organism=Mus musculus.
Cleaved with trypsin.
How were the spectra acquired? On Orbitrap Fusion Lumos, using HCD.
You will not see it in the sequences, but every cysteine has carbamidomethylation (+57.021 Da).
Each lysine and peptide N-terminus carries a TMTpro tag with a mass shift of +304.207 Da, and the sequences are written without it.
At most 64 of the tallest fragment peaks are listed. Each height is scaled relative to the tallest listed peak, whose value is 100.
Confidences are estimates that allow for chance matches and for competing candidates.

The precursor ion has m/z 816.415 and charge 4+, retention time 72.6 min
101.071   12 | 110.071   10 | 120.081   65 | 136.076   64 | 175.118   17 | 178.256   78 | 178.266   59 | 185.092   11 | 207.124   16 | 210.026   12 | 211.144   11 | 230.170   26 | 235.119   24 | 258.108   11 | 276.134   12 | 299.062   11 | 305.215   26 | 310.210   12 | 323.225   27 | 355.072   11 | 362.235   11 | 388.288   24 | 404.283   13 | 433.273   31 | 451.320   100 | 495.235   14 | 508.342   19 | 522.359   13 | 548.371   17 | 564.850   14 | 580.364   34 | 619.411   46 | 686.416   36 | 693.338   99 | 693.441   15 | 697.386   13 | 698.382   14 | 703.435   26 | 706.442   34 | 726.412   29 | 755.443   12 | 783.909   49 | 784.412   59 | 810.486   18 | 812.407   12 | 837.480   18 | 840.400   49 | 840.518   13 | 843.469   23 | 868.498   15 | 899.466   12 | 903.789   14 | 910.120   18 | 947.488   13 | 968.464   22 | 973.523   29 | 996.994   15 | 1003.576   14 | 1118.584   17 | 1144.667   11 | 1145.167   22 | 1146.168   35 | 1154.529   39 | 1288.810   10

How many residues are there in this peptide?
The peptide has 22 residues.

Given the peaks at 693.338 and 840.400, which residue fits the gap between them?
Here the gap is 147.062, a match for phenylalanine (F) with its residue mass of 147.068.

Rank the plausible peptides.
DDTGFQEGYPYPHPHTLYFLEK
Confidence: high, 99%

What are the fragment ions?
451.320: y1; 693.338: b4; 120.081: immonium F; 136.076: immonium Y; 840.400: b5; 1154.529: b8; 580.364: y2; 973.523: y13++; 726.412: y9++; 305.215: cleaved tag; 843.469: y11++; 968.464: b6; 910.120: y20+++; 693.441: y3; 495.235: internal PYPH; 1003.576: y5; 840.518: y4; 101.071: immonium Q; 812.407: a5; 110.071: immonium H

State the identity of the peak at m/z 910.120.
Peak m/z 910.120 -> y20+++: the last 20 residues (TGFQEGYPYPHPHTLYFLEK), charge 3+.

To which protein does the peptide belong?
Large ribosomal subunit protein mL37 (Mrpl37, Q921S7), residues 275 to 296.